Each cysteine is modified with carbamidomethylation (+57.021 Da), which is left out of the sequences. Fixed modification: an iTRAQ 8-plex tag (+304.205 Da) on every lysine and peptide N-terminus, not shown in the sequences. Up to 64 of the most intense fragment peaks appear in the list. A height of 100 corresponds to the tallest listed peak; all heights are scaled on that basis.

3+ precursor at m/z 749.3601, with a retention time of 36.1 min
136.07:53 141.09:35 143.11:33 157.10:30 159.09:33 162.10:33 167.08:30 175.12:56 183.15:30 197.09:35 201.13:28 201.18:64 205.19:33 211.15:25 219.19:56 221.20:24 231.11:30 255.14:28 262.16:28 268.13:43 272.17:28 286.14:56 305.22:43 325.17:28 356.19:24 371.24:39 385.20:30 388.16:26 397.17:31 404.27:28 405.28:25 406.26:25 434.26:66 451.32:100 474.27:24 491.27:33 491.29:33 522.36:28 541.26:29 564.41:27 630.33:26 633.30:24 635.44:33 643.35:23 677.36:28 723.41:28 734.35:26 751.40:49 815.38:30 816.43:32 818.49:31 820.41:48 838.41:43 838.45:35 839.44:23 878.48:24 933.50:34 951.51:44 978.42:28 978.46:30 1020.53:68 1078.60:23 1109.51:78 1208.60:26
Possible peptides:
  EGPYSISVMYGEEEVPR - very strong, 99%
PTMs: only the fixed ones; Chemical formula: C92[13C]7H152N23[15N]O33S; Intensity explained: 31%; Bonds covered: 10 of 16; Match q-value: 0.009; Source protein: Calponin-homology (CH) domain-containing protein (FLNA, A0ABI7VSR4); Protein positions: 1516-1532; Neutral mass: 2245.058 Da; Order taken from the database: P3-Y4, S5-I6, S7-V8, G11-E14
Fragment assignments: 175.12 is y1+; 272.17 is y2+; 371.24 is y3+; 815.38 is y7+; 978.46 is y8+; 1109.51 is y9+; 434.26 is b1+; 491.27 is b2+; 751.40 is b4+; 951.51 is b6+; 255.14 is y2-NH3+; 820.41 is b5-H2O+; 933.50 is b6-H2O+; 1020.53 is b7-H2O+; 406.26 is a1+; 136.07 is Imm-Y

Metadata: Sampled organism(s): Felis catus. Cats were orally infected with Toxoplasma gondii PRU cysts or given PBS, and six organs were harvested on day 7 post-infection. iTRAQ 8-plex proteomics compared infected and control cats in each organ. Sample conditions: time: 7 days post-infection. Peptides were generated by digestion with trypsin. Instrument of acquisition: TripleTOF 5600.